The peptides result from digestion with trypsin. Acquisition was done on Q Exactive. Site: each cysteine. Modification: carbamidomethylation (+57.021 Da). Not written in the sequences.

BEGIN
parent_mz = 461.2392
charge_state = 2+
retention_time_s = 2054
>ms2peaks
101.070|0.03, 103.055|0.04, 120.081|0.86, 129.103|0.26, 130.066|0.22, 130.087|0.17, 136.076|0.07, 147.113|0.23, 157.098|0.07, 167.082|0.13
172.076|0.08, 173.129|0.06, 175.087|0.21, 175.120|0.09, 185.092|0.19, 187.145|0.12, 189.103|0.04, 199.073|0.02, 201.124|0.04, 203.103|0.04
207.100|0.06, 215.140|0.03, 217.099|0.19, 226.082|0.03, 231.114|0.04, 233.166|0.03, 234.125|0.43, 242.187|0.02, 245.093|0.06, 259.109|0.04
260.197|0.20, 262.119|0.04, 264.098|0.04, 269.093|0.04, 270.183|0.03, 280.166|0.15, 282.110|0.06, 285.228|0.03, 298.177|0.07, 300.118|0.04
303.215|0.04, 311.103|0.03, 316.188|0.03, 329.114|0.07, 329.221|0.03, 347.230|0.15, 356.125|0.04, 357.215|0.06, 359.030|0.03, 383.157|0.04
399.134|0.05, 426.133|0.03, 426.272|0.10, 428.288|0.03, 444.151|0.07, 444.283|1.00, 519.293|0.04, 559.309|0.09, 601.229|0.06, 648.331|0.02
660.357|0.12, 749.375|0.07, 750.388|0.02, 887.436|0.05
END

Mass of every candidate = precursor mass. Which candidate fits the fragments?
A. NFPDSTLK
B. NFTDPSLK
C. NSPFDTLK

B, namely NFTDPSLK. Matched b and y fragment ions: 4 for A, 7 for B and 2 for C.

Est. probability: 99%
Peaks accounted for: 120.081 immonium F; 129.103 y1-H2O; 130.087 y1-NH3; 147.113 y1; 157.098 int. PS-CO; 167.082 int. PS-H2O; 173.129 int. SL-CO; 185.092 int. PS; 201.124 int. SL; 234.125 a2; 242.187 y2-H2O; 245.093 b2-NH3; 260.197 y2; 262.119 b2; 280.166 int. PSL-H2O; 282.110 int. DPS-H2O; 298.177 int. PSL; 300.118 int. DPS; 329.221 y3-H2O; 347.230 y3; 426.272 y4-H2O; 444.283 y4; 559.309 y5; 660.357 y6